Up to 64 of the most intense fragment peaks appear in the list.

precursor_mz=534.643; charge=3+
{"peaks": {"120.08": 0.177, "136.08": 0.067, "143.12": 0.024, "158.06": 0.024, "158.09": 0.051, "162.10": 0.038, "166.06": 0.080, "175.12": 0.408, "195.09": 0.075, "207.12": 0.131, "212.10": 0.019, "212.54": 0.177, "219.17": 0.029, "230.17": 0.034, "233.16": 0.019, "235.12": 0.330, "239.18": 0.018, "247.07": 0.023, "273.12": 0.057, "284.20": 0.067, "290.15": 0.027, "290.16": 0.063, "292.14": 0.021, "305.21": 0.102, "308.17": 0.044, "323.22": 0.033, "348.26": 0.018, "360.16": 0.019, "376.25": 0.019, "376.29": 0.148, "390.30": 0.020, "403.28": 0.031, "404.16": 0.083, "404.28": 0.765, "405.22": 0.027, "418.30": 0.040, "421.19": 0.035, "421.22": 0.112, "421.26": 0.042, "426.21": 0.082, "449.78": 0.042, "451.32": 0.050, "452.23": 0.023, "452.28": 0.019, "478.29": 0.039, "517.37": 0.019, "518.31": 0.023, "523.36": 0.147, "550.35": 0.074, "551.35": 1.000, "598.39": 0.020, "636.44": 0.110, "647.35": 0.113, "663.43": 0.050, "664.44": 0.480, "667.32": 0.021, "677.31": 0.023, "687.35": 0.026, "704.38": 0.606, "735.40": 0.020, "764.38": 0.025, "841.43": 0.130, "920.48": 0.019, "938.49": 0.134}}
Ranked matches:
#1 [TMTpro]-VFIPHGLIMDR	0.99
Modified residues: a TMTpro tag on the N-terminus; Calculated mass: 1600.9084 Da; Bonds covered: 9 of 10; Protein: Hypoxanthine-guanine phosphoribosyltransferase (Hprt1, P27605); Protein positions: 35-45; Protein's organism: Rattus norvegicus; Precursor neutral mass: 1600.907 Da
Identified fragments: imm F = 120.08, y1-NH3 = 158.09, y1 = 175.12, HG internal = 195.09, PH-CO internal = 207.12, PH internal = 235.12, MD internal = 247.07, y2-NH3 = 273.12, GLI internal = 284.20, y2 = 290.15, PHG internal = 292.14, cleaved tag = 305.21, HGL internal = 308.17, IMD internal = 360.16, a1 = 376.29, y3-NH3 = 404.16, b1 = 404.28, IPHG internal = 405.22, y3 = 421.19, y7(2+) = 421.22, HGLI internal = 421.26, b5(2+) = 449.78, b6(2+) = 478.29, PHGLI internal = 518.31, a2 = 523.36, b2 = 551.35, a3 = 636.44, y5 = 647.35, b3 = 664.44, y6-NH3 = 687.35, y6 = 704.38, y7 = 841.43, y8-H2O = 920.48, y8 = 938.49

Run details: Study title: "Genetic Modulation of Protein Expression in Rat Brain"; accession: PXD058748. The biological source of the sample is Rattus norvegicus. Experimental condition: material: whole brain. Proteins were subjected to digestion with trypsin. MS2 spectra: HCD, acquired on Orbitrap Fusion.